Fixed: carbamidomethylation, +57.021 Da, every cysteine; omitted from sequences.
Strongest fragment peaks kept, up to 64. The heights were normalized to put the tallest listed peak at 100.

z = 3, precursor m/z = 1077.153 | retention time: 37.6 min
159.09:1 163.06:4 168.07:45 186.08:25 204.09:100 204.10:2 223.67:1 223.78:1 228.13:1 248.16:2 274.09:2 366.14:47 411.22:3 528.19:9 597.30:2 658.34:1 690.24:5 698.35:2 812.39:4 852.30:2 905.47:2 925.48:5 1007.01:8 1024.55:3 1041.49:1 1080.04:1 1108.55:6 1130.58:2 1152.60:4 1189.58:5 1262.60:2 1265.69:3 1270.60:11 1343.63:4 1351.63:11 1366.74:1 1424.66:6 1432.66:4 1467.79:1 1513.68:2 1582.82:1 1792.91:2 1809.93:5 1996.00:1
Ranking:
1. LNDTTLQVLNTWYTK carrying about 1420 Da of N-glycan of unsettled composition [strong, 90%]
Precursor neutral mass: 3228.437 Da
Peak annotations:
- imm W, 159.09
- HexNAc-2H2O oxonium, 168.07
- HexNAc-H2O oxonium, 186.08
- HexNAc oxonium, 204.09
- b2, 228.13
- y2, 248.16
- HexHexNAc oxonium, 366.14
- y3, 411.22
- Hex2HexNAc oxonium, 528.19
- y4, 597.30
- b6, 658.34
- y5, 698.35
- y6, 812.39
- Y0^2, 905.47
- y7, 925.48
- Y1^2, 1007.01
- y8, 1024.55
- Y2^2, 1108.55
- y9, 1152.60
- Y3^2, 1189.58
- y10, 1265.69
- Y4^2, 1270.60
- Y5^2, 1351.63
- y11, 1366.74
- y12, 1467.79
- y13, 1582.82
- Y0, 1809.93

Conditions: The protease used was trypsin. The data were collected using HCD fragmentation.